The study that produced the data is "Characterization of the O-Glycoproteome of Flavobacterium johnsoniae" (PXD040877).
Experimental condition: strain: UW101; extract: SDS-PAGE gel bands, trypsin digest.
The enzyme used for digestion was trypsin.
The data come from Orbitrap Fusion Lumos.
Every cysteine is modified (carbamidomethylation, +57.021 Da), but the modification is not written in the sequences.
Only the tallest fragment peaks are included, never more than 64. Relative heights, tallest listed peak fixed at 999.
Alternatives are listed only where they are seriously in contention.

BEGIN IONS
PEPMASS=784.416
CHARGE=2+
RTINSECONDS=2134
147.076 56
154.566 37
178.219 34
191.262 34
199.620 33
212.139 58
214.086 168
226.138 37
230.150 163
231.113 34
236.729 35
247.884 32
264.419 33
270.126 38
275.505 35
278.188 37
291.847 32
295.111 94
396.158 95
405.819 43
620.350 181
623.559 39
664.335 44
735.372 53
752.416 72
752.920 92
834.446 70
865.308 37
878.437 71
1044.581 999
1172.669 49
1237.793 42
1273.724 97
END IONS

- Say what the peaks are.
  - 620.35: y(5)
- 735.37: y(6) +D
- 834.45: y(7) +V
- 1044.58: y(9) +PL
- 1172.67: y(10) +K
- 1273.72: y(11) +T
- 295.11: b(2) +FM[Oxidation]
- 396.16: b(3) +T
- 231.11: b(2)-CH4SO
- 752.42: prec-CH4SO^2
- 212.14: internal TK-H2O
- 230.15: internal TK
- 752.92: prec-CH4SO^2 isotope

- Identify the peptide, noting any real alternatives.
  FM[Oxidation]TKPLVDQGIFR - 99%

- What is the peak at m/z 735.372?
  m/z 735.372 is labelled y(6), which refers to the last 6 residues (DQGIFR), charge 1+.

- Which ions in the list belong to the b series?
  b2 and b3.

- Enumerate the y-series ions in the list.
  y5, y6, y7, y9, y10 and y11.

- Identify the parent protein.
  ABC-type nitrate/sulfonate/bicarbonate transport systems periplasmic components-like protein (Fjoh_2834, A5FG09), residues 163 to 175.